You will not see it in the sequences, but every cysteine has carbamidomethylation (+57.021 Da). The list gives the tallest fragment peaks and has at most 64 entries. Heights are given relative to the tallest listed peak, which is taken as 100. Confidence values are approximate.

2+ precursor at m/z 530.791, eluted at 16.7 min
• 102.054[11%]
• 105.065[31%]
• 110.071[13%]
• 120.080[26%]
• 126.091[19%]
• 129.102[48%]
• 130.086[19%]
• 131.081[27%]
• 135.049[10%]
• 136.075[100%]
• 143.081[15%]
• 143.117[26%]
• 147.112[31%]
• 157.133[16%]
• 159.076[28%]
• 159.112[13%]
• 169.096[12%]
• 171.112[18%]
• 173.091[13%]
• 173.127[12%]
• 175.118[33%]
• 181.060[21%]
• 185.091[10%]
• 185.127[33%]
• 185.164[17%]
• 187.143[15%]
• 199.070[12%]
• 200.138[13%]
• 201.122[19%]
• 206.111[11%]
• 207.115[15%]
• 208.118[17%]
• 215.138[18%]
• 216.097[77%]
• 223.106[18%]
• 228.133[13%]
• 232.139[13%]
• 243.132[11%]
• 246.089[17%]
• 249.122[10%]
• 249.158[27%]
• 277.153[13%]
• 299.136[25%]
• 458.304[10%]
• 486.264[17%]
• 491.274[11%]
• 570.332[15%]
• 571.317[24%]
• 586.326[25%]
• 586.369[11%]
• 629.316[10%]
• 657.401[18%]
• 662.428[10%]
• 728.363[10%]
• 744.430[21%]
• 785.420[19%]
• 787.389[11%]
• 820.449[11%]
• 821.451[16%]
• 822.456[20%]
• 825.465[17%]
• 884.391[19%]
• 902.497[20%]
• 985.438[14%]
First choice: SAGTSAQILGR [99%]
Modified residues: none
Calculated monoisotopic mass: 1059.5673 Da
Matched intensity: 22%
Stretches of unproven order: S1-A2
Peak assignments: 131.081 -> a2+, 159.076 -> b2+, 175.118 -> y1+, 216.097 -> b3+, 232.139 -> y2+, 299.136 -> b4-H2O+, 458.304 -> y4+, 586.369 -> y5+, 657.401 -> y6+, 744.430 -> y7+, 902.497 -> y9+

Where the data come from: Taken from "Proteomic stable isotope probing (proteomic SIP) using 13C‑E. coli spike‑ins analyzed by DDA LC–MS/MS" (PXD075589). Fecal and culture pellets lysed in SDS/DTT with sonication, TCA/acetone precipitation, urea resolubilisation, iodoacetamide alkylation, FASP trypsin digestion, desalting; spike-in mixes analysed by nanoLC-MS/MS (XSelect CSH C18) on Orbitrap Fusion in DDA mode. Sample details: organism: mouse gut microbiome with Escherichia coli spike-in; material: feces peptides spiked with E. coli peptides; treatment: 13C-labeled E. coli peptide spike-in; dose: 50 atom% 13C. Protease used: trypsin. Peptides were fragmented with HCD and the spectra were recorded on Orbitrap Fusion.